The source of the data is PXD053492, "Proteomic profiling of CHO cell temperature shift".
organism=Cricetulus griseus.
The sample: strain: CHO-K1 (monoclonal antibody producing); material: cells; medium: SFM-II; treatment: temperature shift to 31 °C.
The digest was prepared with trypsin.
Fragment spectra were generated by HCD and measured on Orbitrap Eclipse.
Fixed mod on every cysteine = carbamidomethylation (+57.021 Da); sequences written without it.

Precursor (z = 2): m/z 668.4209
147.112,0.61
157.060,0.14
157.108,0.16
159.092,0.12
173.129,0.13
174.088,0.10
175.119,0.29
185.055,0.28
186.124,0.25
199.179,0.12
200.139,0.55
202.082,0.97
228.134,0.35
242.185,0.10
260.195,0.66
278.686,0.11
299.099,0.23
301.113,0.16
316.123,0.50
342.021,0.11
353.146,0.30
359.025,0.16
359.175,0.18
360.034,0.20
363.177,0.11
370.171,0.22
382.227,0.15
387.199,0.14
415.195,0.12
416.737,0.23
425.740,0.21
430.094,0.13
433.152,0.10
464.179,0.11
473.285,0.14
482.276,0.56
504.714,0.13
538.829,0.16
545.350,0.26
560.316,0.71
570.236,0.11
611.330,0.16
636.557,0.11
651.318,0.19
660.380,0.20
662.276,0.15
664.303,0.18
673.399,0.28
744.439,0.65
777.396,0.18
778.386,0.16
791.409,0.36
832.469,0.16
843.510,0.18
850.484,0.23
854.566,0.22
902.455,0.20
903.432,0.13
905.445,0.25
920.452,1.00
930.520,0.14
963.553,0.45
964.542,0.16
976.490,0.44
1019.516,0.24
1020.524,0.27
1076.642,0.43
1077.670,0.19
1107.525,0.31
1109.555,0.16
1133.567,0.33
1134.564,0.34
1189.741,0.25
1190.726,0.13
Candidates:
  RPIDPALSLLIK, confident, 99%
Formula: C62H110N16O16 | Calculated mass: 1334.8286 Da | Mass error: -1.0 ppm | Explained intensity: 24% | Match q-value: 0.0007 | Neutral mass: 1334.827 Da | Residues whose order the peaks leave open: R1-D4, P5-L7
Fragment annotation: y2 260.195, y1 147.112, b4 482.276, b9 963.553, b10 1076.642, b11 1189.741, b8 850.484, b8-H2O^2 416.737, y8 854.566, b8^2 425.740, b10^2 538.829, b8-H2O 832.469, b7^2 382.227, b9-H2O^2 473.285, y2-H2O 242.185
Likely also present: SNNVEMDWVLK [z=2] - b2 202.082, b3 316.123, b4 415.195, y6 791.409, y7 920.452, y8 1019.516, y9 1133.567